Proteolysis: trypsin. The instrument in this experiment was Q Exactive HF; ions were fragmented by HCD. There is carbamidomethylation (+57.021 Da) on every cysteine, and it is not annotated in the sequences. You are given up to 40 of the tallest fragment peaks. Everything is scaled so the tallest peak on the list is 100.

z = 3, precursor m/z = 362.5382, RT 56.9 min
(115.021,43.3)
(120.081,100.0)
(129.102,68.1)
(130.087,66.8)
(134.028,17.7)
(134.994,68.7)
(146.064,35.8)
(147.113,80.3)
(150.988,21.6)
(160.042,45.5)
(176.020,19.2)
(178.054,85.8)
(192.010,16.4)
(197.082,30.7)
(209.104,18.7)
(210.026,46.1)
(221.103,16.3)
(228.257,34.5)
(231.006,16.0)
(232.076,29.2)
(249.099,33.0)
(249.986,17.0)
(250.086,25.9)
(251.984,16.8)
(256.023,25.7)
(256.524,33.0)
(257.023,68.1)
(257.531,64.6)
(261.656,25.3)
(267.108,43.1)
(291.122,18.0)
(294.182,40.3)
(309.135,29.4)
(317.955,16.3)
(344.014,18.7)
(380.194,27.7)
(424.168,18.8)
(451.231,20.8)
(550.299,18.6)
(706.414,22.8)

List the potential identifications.
LEHAVELFK - 0.99

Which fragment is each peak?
{"147.113": "y1 +K", "294.182": "y2 +F", "706.414": "y6", "380.194": "b3 +LEH", "451.231": "b4 +A", "550.299": "b5 +V", "129.102": "y1-H2O", "130.087": "y1-NH3", "120.081": "Imm-F"}

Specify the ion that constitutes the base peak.
The m/z 120.081 peak is Imm-F, meaning the immonium ion of phenylalanine.

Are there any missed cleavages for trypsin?
It has none.

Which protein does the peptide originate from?
Programmed cell death 6-interacting protein (LOC112454708, A0A6J1PRS0, Temnothorax curvispinosus), residues 274 to 282; number of other genes with the same peptide: 1.